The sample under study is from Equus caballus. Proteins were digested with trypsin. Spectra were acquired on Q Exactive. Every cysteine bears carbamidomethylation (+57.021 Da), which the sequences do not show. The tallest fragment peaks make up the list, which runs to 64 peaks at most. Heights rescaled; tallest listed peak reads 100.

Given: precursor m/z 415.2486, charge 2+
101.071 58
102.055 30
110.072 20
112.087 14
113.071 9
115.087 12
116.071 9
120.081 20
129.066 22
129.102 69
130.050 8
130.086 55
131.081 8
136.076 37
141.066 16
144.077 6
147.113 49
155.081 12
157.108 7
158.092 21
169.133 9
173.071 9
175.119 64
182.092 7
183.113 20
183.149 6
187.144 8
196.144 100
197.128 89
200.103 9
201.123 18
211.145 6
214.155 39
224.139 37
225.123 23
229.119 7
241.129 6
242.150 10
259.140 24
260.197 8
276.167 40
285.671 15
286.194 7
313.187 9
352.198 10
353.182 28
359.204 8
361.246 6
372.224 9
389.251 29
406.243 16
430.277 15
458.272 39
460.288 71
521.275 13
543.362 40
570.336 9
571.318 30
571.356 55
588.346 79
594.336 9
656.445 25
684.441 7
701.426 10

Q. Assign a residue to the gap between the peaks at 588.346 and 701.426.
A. Difference 113.080, in line with leucine or isoleucine (L/I) (residue mass 113.084).

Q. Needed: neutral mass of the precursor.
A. It comes to 828.483 Da, via (m/z − 1.00728) × 2.

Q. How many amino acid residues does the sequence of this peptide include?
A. 7 residues long.

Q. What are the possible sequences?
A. QLQALTR 0.99

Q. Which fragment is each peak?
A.
y1	175.119
y2	276.167
y3	389.251
y4	460.288
y5	588.346
y6	701.426
b2	242.150
y1-H2O	157.108
y1-NH3	158.092
y2-NH3	259.140
y3-NH3	372.224
y5-H2O	570.336
y5-NH3	571.318
y5-H2O^2	285.671
b2-H2O	224.139
b2-NH3	225.123
b3-H2O	352.198
b3-NH3	353.182
a1	101.071
a2	214.155
p-H2O^2	406.243
internal LQA	313.187
immonium R-NH3	112.087

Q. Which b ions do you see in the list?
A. b2.

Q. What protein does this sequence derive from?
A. Extracellular matrix protein 1 (ECM1, F6QYS3), residues 356 to 362.

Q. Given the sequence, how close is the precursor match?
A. Taking 415.2482 as the calculated m/z, the error equals +1.1 ppm.

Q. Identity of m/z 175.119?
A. m/z: 175.119 | Ion: y1 | Description: the last residue (R), charge 1+